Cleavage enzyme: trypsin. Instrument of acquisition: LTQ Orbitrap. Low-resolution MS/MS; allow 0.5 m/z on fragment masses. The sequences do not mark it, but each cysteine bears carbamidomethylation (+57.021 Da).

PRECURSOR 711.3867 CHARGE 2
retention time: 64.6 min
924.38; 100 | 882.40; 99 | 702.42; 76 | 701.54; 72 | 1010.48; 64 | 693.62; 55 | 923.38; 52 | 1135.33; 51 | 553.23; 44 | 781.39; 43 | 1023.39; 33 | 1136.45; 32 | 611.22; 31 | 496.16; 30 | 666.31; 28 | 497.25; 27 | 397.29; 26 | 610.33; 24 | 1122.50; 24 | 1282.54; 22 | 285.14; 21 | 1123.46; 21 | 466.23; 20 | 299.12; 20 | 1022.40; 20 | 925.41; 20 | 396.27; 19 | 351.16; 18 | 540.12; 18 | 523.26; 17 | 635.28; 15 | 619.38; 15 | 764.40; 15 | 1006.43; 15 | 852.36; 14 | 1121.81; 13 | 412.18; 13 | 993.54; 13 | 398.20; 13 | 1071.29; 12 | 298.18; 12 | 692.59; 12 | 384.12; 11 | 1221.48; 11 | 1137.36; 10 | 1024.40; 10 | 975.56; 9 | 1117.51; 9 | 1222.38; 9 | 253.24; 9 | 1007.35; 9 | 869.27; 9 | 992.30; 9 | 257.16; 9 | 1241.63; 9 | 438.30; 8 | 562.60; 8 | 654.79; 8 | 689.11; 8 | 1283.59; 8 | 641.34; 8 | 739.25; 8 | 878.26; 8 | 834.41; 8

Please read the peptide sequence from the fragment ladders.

With m/z 711.3867 and charge 2+, the precursor has a neutral mass of 1420.759 Da.

Starting from water plus a proton (19.018), the y series reads from the C-terminus:
y? 351.16: +332.14 = a stretch of undetermined residues
y? 466.23: +115.07 = D
y? 553.23: +87.00 = S
y? 666.31: +113.08 = L/I
y? 781.39: +115.08 = D
y? 882.40: +101.01 = T
y? 1010.48: +128.08 = K/Q
Beyond the last y ion, up to the whole peptide (MH+): 411.29 = a stretch of undetermined residues

From a start of one proton (1.007), the b ions read from the N-terminal end:
b? 299.12: +298.11 = a stretch of undetermined residues
b? 412.18: +113.06 = L/I
b? 540.12: +127.94 = K/Q
b? 641.34: +101.22 = T
b? 1241.63: +600.29 = a stretch of undetermined residues
From the end of the b ladder to the whole peptide (MH+, less water): 162.13 = a stretch of undetermined residues

Between the cleavages of b 1241.63 and y 351.16, by the precursor mass: 170.02 = possibly A + V, or G + L/I (order not shown)

Partial sequence: {298.11}L(K/Q)TDLSD{170.02}{162.13}. I and L are not distinguished.

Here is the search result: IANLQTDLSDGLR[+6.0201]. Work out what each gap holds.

IAN accounts for the 298.11 gap (calc. 298.164).
GL accounts for the 170.02 gap (calc. 170.106).
R[+6.0201] accounts for the 162.13 gap (calc. 162.121).
The whole peptide comes to 1420.762 Da, against 1420.759 measured.

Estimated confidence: 99%
Peak assignments: 351.16 [y3], 466.23 [y4], 553.23 [y5], 666.31 [y6], 781.39 [y7], 882.40 [y8], 1010.48 [y9], 619.38 [y11^2+], 654.79 [y12^2+], 299.12 [b3], 412.18 [b4], 540.12 [b5], 641.34 [b6], 1241.63 [b12], 523.26 [b5-17], 739.25 [b7-17], 852.36 [b8-17], 384.12 [a4], 702.42 [parent-18^2+]